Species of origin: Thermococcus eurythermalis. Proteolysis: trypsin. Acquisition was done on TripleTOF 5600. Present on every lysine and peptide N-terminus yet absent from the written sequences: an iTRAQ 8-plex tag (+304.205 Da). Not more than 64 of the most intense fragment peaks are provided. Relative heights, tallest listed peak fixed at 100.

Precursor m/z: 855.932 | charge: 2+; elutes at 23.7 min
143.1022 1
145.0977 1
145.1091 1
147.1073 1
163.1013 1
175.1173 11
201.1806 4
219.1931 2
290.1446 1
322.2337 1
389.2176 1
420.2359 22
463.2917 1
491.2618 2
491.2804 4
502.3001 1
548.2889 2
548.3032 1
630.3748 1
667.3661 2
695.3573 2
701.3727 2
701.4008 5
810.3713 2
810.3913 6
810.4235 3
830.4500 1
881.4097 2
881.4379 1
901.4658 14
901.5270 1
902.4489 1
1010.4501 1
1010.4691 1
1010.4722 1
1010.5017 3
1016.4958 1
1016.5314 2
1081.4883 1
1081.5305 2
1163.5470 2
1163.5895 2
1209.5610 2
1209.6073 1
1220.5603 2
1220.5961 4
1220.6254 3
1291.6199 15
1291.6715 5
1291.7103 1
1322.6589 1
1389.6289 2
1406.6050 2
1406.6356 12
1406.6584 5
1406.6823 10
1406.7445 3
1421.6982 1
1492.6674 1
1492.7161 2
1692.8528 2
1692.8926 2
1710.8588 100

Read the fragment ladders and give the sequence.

In neutral form, the 2+ precursor at m/z 855.932 has a mass of 1709.849 Da.

y ladder (C-terminus first), start = water + proton (19.018):
y1 175.1173: +156.0995 = R
y2 290.1446: +115.0273 = D
y3 389.2176: +99.0730 = V
y4 502.3001: +113.0825 = L/I
y6 701.4008: +199.1007 = possibly A + Q (order not shown)
y7 830.4500: +129.0492 = E
y9 1016.4958: +186.0458 = possibly A + D, or E + G (order not shown)
y11 1220.5961: +204.1003 = possibly F + G (order not shown)
y12 1291.6199: +71.0238 = A
Difference between MH+ and the last y ion: 419.24 = D with the terminal +304.21

b series (read from the N-terminus; start 1.007, a proton):
b1 420.2359: +419.2286 = D with the terminal +304.21
b2 491.2804: +71.0445 = A
b3 548.3032: +57.0228 = G
b4 695.3573: +147.0541 = F
b5 810.3913: +115.0340 = D
b6 881.4379: +71.0466 = A
b7 1010.4722: +129.0343 = E
b9 1209.5610: +199.0888 = possibly A + Q (order not shown)
b10 1322.6589: +113.0979 = L/I
Remaining mass between the last b ion and MH+ - H2O: 370.19 = a gap (residues unknown)

From these steps alone: DAGFDAE[199.0888 Da]LVDR. L is written for L/I.

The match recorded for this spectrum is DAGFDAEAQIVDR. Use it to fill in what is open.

199.0888 Da is AQ, whose residues add up to 199.096.
Total: 1709.853 Da calculated, 1709.849 Da from the precursor.

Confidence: 0.99
Explained peaks: y1 (175.1173); y2 (290.1446); y3 (389.2176); b1 (420.2359); b2 (491.2804); y4 (502.3001); b3 (548.3032); b4 (695.3573); y6 (701.4008); b5 (810.3913); y7 (830.4500); b6 (881.4379); y8 (901.4658); b7 (1010.4722); y9 (1016.4958); b8 (1081.5305); y10 (1163.5895); b9 (1209.5610); y11 (1220.5961); y12 (1291.6199); b10 (1322.6589); b11 (1421.6982); prec (1710.8588)